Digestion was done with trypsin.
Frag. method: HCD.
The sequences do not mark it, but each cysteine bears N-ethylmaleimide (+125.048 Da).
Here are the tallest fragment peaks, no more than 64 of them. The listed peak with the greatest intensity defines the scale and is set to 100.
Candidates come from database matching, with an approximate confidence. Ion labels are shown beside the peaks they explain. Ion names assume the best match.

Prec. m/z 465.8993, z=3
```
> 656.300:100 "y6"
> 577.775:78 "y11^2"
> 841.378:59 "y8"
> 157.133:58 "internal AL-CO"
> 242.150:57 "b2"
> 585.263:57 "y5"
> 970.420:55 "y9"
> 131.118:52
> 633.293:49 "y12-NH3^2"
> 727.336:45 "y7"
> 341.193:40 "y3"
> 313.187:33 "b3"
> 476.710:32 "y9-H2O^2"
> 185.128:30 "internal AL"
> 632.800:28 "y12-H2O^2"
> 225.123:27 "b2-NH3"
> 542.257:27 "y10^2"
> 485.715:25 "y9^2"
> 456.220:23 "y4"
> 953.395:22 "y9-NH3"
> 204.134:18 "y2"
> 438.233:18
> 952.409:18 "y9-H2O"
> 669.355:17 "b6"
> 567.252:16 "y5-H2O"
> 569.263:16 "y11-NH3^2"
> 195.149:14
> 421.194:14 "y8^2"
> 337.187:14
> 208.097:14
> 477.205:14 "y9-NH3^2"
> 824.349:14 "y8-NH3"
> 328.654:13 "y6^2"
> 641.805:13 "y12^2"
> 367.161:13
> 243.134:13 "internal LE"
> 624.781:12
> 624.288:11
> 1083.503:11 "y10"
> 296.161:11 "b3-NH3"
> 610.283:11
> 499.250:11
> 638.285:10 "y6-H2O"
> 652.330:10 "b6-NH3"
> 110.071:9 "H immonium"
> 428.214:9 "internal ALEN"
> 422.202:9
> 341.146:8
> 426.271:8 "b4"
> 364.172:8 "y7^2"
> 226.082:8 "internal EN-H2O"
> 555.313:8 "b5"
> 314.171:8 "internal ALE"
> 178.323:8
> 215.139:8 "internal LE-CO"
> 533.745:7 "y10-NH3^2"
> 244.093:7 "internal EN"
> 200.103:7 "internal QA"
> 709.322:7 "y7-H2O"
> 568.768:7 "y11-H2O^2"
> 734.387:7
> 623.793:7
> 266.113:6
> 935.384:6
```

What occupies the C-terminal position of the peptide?
It is lysine (K).

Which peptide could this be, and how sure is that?
LQALENAAEDHGK [high, 99%]

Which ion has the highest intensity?
For m/z 656.300, the assignment is y6: the last 6 residues (AEDHGK), charge 1+.